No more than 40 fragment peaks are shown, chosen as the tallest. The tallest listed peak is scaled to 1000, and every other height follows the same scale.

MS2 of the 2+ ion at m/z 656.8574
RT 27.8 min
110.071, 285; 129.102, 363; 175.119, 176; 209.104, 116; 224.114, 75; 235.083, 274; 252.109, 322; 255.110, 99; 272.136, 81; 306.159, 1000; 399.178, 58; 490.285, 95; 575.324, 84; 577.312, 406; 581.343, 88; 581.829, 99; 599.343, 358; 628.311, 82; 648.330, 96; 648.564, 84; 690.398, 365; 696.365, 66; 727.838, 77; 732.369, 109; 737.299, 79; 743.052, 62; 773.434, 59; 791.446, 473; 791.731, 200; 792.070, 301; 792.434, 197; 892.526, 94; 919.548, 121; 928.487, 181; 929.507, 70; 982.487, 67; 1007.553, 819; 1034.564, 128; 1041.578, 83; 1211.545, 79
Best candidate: DRIPVPTIDMR, probability 99%
Modified residues: none
Error: +2.5 ppm
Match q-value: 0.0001
Protein's organism: Akkermansia muciniphila
Neutral mass: 1311.700 Da
Residues the ladder does not order: P4-V5, P6-I8
Interpreted peaks:
- y1 +R, 175.119
- y2 +M, 306.159
- y6, 732.369
- y8 +PV, 928.487
- y9 +I, 1041.578
- y10(2+) +R, 599.343
- b2 +DR, 272.136
- b5 +IPV, 581.343
- b8 +PTI, 892.526
- b9 +D, 1007.553
- b2-17, 255.110
Another precursor seems to contribute: NHFYRFPGVDNDKDKTLSAMLR, 4+, precursor 656.83. Ions: b2 252.109, b3 399.178, y4 490.285, y5 577.312, y6 690.398, y7 791.446, y9 1034.564

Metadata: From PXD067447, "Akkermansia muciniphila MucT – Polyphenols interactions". The sample was sourced from Akkermansia muciniphila ATCC BAA-835. Proteins were proteolysed with trypsin. Acquisition details: instrument Orbitrap Exploris 480, fragmentation HCD.